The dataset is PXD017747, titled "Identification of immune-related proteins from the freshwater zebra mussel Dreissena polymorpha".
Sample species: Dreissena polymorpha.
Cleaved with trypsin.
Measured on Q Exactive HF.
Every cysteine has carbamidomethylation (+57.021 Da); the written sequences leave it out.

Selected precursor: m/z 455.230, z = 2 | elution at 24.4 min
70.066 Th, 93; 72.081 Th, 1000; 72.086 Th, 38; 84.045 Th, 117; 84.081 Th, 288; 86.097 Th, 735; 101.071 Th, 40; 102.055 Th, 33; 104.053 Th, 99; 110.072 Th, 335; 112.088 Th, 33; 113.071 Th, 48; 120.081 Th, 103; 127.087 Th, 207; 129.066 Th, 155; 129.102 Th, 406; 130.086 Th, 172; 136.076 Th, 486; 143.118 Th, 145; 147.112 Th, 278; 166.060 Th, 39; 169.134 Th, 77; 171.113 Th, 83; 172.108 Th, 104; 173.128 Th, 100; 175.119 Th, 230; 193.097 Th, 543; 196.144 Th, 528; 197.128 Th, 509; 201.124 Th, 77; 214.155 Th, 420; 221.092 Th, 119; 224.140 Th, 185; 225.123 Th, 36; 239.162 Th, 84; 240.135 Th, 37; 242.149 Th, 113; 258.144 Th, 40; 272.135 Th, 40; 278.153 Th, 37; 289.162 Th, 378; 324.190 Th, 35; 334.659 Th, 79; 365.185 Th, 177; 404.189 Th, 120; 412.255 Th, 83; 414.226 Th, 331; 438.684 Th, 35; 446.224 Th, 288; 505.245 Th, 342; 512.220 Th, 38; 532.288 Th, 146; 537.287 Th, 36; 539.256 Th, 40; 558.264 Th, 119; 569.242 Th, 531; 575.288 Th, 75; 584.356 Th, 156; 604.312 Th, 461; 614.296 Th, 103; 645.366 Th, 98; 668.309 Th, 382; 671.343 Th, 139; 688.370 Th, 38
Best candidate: QIVGM(ox)SMK, firm
Modifications: oxidation on M5 | Calculated mass: 908.4460 Da | Matched intensity: 51% | Bonds covered: 6 of 7 | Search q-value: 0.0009 | From protein: Uncharacterized protein (DPMN_117771, A0A9D4JPL9) | Protein positions: 579-586
Labelled peaks:
147.11 y1
278.15 y2
365.19 y3
512.22 y4
569.24 y5
668.31 y6
334.66 y6++
242.15 b2
129.10 y1-H2O
130.09 y1-NH3
505.25 y5-CH4SO
604.31 y6-CH4SO
224.14 b2-H2O
225.12 b2-NH3
324.19 b3-NH3
614.30 b6-H2O
101.07 a1
214.16 a2
446.22 parent-H2O++
72.08 imm V
84.05 imm Q-NH3
84.08 imm K-NH3
86.10 imm L/I
104.05 imm M